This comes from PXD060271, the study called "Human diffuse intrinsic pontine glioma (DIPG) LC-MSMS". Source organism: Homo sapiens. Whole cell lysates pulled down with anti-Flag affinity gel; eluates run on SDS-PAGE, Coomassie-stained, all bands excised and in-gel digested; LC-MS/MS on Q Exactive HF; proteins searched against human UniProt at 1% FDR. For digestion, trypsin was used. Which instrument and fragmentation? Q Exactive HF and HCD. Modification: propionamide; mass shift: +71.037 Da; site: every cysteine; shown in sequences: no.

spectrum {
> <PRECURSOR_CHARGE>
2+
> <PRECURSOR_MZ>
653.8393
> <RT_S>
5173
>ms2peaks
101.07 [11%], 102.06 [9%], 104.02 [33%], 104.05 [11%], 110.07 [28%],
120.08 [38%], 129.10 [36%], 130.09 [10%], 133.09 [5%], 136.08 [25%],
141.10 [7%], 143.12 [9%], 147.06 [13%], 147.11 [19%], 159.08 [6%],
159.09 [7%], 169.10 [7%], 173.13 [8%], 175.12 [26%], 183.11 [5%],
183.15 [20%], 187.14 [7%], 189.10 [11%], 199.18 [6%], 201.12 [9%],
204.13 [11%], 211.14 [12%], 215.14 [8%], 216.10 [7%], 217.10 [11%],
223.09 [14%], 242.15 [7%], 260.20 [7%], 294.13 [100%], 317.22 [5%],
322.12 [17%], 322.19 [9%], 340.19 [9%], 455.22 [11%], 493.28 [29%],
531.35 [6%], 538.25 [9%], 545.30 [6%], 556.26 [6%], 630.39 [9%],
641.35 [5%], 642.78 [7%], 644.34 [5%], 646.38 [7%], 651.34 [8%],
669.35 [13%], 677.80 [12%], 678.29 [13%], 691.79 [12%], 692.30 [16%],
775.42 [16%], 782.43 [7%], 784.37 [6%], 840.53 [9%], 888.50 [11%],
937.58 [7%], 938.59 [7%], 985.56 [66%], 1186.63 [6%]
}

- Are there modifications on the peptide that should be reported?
  Negative.

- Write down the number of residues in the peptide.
  Number of residues: 11.

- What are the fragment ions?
  147.11 = y(1) +K, 204.13 = y(2) +G, 317.22 = y(3) +L, 531.35 = y(5) +TL, 646.38 = y(6) +D, 775.42 = y(7) +E, 888.50 = y(8) +L, 985.56 = y(9) +P, 493.28 = y(9)++, 322.12 = b(2) +CF, 129.10 = y(1)-H2O, 130.09 = y(1)-NH3, 147.06 = a(1), 294.13 = a(2), 340.19 = int. PLE, 455.22 = int. PLED, 556.26 = int. PLEDT, 669.35 = int. PLEDTL, 102.06 = Imm-E, 120.08 = Imm-F

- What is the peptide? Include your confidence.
  CFPLEDTLLGK (99%)

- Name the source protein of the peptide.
  Wings apart-like protein homolog (WAPL, Q7Z5K2), residues 133 to 143.

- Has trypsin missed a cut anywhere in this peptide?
  Count: 0.

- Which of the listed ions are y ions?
  y1, y2, y3, y5, y6, y7, y8 and y9.

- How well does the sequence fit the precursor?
  The calculated m/z comes out at 653.8392, for an error of +0.1 ppm.